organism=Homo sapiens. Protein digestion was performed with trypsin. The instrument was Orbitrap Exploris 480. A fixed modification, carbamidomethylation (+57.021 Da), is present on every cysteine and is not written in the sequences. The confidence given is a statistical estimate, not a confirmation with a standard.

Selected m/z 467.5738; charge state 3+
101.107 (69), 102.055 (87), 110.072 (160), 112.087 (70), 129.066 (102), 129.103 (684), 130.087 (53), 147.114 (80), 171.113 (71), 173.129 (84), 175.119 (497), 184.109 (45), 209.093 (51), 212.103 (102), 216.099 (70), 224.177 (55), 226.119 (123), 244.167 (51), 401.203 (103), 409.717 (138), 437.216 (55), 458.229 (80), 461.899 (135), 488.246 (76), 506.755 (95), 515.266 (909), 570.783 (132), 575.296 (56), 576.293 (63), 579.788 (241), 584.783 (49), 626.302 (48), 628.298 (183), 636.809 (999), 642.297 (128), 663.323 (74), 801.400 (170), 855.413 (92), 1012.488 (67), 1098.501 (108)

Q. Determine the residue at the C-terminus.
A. Arginine, written R.

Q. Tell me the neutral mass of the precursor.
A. 1399.700 Da [(m/z − 1.00728) × 3].

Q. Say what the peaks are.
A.
636.809,y10 2+
515.266,y8 2+
175.119,y1
579.788,y9 2+
628.298,y10-NH3 2+
801.400,y6-NH3
409.717,y6 2+
461.899,prec-NH3 3+
570.783,y9-H2O 2+
226.119,b2-NH3
401.203,y6-NH3 2+
212.103,internal-PN
506.755,y8-NH3 2+
102.055,Imm-E
458.229,y7-NH3 2+
112.087,Imm-R-NH3
101.107,a1
576.293,y4-NH3
437.216,y3
184.109,internal-PN-CO

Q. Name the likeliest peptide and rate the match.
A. KNEPNPQRFDR, firm

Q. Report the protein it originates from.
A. Beta-1,4-galactosyltransferase 1 (B4GALT1, P15291), residues 348 to 358.

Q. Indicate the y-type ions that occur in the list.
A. y1, y3, y6, y8, y9 and y10.

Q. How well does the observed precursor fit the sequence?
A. Calculated m/z: 467.5725; error: +2.8 ppm.